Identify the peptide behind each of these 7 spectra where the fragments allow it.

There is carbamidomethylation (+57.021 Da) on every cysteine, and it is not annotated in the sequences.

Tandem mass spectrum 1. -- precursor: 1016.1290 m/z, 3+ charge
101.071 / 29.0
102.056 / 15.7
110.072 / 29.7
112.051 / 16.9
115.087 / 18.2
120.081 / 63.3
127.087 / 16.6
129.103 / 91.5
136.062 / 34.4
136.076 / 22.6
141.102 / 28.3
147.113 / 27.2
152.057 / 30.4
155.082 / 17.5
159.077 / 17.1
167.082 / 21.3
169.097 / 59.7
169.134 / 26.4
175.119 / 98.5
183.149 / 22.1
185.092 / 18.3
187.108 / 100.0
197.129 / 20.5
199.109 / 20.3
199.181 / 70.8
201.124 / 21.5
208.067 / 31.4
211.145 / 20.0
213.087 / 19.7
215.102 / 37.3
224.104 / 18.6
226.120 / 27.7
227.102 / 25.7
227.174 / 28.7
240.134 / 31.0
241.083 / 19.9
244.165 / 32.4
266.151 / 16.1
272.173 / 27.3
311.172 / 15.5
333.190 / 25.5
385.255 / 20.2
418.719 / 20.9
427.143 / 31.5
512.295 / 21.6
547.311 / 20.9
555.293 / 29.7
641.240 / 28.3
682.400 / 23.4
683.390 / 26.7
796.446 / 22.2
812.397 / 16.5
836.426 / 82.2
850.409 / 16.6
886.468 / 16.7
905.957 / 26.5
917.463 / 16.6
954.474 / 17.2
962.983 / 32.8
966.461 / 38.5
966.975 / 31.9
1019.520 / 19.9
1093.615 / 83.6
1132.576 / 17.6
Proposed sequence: unidentified

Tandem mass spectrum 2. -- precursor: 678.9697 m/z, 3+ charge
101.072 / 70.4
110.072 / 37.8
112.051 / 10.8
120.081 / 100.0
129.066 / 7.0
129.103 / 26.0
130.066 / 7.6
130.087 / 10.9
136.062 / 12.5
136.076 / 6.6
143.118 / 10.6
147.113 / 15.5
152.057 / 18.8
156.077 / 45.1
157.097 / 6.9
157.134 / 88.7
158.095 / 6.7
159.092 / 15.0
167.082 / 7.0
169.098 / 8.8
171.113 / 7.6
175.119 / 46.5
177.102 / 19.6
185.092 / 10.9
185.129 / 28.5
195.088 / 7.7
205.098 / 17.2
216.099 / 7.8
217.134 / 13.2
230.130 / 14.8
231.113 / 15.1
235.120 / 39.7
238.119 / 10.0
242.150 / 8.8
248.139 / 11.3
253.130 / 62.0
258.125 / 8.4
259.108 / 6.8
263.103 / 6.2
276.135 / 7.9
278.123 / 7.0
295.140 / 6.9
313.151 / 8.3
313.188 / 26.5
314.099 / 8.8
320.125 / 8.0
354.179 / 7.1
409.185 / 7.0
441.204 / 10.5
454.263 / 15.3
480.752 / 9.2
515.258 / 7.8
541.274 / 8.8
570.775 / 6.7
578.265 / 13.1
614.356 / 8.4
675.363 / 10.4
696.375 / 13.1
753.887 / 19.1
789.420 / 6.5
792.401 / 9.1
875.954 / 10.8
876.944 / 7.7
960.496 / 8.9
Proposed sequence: AIQFGFDES(ph)PAITHSTPH (confidence 99%)
PTMs: phosphorylation on S9; Matched intensity: 59%; Cleavage: one end was not made by the enzyme
Identified fragments: {"Imm-F": 120.081, "a2": 157.134, "Imm-Q": 101.072, "y2": 253.130, "y1": 156.077, "y2-H2O": 235.120, "Imm-H": 110.072, "b2": 185.129, "b3": 313.188, "int. FG-CO": 177.102, "int. FG": 205.098, "y5": 578.265, "int. QF-CO": 248.139, "y4": 441.204, "y9 2+": 480.752, "y7": 792.401, "y9": 960.496, "int. PA": 169.098, "int. IQ": 242.150, "int. GFD": 320.125, "int. QF": 276.135, "y10-H3PO4 2+": 515.258, "y3": 354.179, "int. FD": 263.103}

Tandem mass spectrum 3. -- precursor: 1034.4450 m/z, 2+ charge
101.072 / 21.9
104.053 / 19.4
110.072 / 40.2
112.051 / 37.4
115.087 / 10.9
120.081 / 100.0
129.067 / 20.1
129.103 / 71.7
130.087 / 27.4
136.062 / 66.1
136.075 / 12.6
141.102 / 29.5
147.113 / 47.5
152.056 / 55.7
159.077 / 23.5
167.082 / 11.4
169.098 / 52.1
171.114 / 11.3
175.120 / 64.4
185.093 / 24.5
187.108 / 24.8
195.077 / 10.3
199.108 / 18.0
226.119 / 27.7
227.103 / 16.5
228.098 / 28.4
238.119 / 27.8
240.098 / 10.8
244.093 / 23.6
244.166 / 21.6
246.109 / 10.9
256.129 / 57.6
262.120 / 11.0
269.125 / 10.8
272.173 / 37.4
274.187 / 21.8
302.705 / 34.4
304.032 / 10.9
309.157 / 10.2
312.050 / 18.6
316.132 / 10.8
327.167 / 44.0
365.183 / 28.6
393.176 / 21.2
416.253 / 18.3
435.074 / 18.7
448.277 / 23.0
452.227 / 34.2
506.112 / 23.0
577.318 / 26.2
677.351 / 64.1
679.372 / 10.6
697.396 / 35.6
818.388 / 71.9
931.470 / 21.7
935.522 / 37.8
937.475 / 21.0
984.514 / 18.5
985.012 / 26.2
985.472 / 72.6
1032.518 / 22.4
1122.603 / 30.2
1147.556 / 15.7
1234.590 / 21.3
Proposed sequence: VSSAFNESDTLGS(ph)DESTLK with an M+1 precursor (confidence 95%)
PTMs: phosphorylation on S13; Matched intensity: 36%
Identified fragments: {"Imm-F": 120.081, "y8-H3PO4": 818.388, "y1-H2O": 129.103, "b3-H2O": 256.129, "b2-H2O": 169.098, "y1": 147.113, "b4-H2O": 327.167, "int. SSA-H2O": 228.098, "y1-NH3": 130.087, "y5": 577.318, "b2": 187.108, "y4": 448.277, "y10-H3PO4": 1032.518, "y9-H3PO4": 931.470, "y12-H3PO4": 1234.590, "int. SSAF": 393.176, "y11-H3PO4": 1147.556, "int. SSA": 246.109}

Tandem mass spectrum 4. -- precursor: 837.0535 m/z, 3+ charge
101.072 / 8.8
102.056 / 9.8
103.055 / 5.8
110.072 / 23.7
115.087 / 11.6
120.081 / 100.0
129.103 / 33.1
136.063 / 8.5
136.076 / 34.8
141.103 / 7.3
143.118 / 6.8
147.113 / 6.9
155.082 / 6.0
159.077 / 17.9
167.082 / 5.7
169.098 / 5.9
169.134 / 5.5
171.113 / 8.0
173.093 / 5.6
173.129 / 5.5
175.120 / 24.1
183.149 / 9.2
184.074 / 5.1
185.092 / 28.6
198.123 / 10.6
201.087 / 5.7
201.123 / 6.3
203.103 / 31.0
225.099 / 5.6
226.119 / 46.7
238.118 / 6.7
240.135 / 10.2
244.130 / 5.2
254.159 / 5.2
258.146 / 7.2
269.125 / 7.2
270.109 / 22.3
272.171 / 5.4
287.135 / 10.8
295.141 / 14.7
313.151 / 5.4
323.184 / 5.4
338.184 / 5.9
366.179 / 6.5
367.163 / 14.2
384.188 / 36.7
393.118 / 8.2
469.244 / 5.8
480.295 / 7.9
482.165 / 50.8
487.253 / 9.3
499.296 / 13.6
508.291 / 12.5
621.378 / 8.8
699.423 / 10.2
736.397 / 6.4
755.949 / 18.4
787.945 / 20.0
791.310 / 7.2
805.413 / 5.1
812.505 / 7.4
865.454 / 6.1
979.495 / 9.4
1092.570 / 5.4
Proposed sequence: LGLSHIDEGGLGFDEKDGSVPQS(ph)A with an M+1 precursor (confidence 90%)
PTMs: phosphorylation on S23; Matched intensity: 48%
Identified fragments: {"Imm-F": 120.081, "y4": 482.165, "int. GSV-H2O": 226.119, "y4-H3PO4": 384.188, "Imm-H": 110.072, "y2-H3PO4": 159.077, "b5": 508.291, "y3-H3PO4": 287.135, "int. GLS-H2O": 240.135, "Imm-E": 102.056, "b10": 979.495, "b6": 621.378, "Imm-Q": 101.072, "int. PQS(ph)": 393.118, "b2": 171.113, "a5": 480.295, "int. GLS": 258.146, "a2": 143.118, "int. HID": 366.179, "b7": 736.397, "b8": 865.454, "int. LSH": 338.184, "b11": 1092.570, "int. GSV": 244.130}

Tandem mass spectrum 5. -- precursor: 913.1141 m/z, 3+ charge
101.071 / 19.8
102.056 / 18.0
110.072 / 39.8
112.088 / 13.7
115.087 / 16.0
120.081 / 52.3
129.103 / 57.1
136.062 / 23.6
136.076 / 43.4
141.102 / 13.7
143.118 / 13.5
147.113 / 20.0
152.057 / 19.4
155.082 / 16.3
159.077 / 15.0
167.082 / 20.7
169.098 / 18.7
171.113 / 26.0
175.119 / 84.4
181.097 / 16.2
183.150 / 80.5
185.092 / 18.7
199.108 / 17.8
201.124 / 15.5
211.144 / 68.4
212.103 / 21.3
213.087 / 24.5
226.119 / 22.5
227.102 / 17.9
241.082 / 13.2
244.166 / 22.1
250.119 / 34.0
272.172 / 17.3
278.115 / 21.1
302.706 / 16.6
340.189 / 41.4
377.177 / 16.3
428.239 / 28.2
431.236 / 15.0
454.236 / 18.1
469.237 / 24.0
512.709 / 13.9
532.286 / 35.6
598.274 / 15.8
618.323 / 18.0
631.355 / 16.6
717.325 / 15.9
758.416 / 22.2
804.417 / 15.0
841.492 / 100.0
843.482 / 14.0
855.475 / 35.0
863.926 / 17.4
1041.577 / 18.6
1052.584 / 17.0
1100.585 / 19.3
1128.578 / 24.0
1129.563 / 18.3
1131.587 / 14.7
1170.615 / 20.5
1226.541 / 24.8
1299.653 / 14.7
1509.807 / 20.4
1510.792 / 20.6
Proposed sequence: RLS(ph)DASSSASALPLEEEAPLVTAANR with an M+2 precursor (confidence 35%); or RLSDASSSAS(ph)ALPLEEEAPLVTAANR with an M+2 precursor (confidence 15%); or RLSDAS(ph)SSASALPLEEEAPLVTAANR with an M+2 precursor (confidence 15%); or RLSDASS(ph)SASALPLEEEAPLVTAANR with an M+2 precursor (confidence 10%)
Too few site-determining ions to place the modification firmly.
Identified fragments (best match): {"y8": 841.492, "y1": 175.119, "int. PLE": 340.189, "y5": 532.286, "b12": 1226.541, "b12-H3PO4": 1128.578, "y11": 1170.615, "y14": 1509.807, "y10": 1041.577, "b4-H3PO4": 454.236, "Imm-E": 102.056, "y6": 631.355, "int. PLEEE": 598.274, "y4": 431.236, "y12": 1299.653, "b10-H2O 2+": 512.709, "Imm-R-NH3": 112.088}

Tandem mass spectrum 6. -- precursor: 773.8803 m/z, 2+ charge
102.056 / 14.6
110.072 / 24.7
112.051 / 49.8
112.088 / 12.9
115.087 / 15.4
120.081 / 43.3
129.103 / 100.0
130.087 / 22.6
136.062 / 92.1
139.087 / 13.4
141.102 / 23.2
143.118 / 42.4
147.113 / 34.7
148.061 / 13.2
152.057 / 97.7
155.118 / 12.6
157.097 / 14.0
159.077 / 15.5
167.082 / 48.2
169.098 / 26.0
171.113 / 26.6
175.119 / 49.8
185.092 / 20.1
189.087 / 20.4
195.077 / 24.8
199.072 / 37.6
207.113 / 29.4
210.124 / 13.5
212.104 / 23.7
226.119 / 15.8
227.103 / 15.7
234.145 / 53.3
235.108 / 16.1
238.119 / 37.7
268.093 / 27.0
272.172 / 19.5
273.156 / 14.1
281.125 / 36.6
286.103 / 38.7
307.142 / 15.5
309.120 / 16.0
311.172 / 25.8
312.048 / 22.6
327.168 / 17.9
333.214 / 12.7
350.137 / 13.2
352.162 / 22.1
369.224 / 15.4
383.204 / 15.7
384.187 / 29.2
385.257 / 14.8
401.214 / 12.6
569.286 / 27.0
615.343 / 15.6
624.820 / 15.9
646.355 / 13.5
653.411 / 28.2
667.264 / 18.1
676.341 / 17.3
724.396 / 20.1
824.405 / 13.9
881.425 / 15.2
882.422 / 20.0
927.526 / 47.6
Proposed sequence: GIAS(ph)PNPALNQAVSK (confidence 99%)
PTMs: phosphorylation on S4; Matched intensity: 22%; Cleavage: one end was not made by the enzyme
Identified fragments: {"y1-H2O": 129.103, "y2": 234.145, "y9": 927.526, "a2": 143.118, "y1": 147.113, "b2": 171.113, "b4-H3PO4": 311.172, "y1-NH3": 130.087, "y6": 646.355, "y3": 333.214}

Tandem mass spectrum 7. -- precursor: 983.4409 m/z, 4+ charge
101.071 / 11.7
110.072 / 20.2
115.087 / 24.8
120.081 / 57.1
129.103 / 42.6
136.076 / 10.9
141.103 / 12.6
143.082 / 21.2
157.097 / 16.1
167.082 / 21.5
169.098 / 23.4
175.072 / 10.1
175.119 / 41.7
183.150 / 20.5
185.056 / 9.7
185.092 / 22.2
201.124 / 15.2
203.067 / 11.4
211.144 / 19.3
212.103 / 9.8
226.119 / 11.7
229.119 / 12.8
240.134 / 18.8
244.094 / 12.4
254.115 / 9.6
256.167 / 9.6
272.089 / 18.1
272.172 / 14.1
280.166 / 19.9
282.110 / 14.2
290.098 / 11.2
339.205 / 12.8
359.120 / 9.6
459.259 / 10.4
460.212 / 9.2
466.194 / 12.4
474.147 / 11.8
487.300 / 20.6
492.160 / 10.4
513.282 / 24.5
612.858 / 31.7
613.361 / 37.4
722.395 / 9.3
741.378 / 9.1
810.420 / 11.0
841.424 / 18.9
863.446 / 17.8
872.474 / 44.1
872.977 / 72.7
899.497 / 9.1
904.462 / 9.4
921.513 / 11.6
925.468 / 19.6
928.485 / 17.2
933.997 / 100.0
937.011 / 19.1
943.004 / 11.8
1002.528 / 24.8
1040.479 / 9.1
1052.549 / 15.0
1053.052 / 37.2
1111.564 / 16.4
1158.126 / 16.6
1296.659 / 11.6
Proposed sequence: DSSSDLDQPS(ph)PDSPSLGPSLLEKEEAKDDAHDNVVR with an M+1 precursor (confidence 25%); or DSSSDLDQPSPDS(ph)PSLGPSLLEKEEAKDDAHDNVVR with an M+1 precursor (confidence 20%); or DSSSDLDQ(deam)PS(ph)PDSPSLGPSLLEKEEAKDDAHDNVVR (confidence 10%)
Identified fragments (best match): {"y1": 175.119, "y4": 487.300, "Imm-H": 110.072, "y16-H2O 2+": 925.468, "b3-H2O": 272.089, "y20 2+": 1111.564, "b5-H2O": 474.147, "Imm-Q": 101.071, "b2": 203.067, "b3": 290.098, "y7": 810.420, "b5": 492.160, "a2": 175.072, "b2-H2O": 185.056, "b4-H2O": 359.120, "y9": 1040.479, "y20 3+": 741.378}

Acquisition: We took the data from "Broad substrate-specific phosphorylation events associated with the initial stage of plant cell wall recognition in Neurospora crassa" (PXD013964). Organism: Neurospora crassa. The sample: strain: FGSC 2489; genotype: wild type; medium: Vogel's salts, pre-grown on 2% sucrose; treatment: D-xylose; dose: 2 mM; time: 2 minute; extract: IMAC phosphopeptide enrichment. Cleaved with trypsin. Tandem mass spectra were obtained on Q Exactive.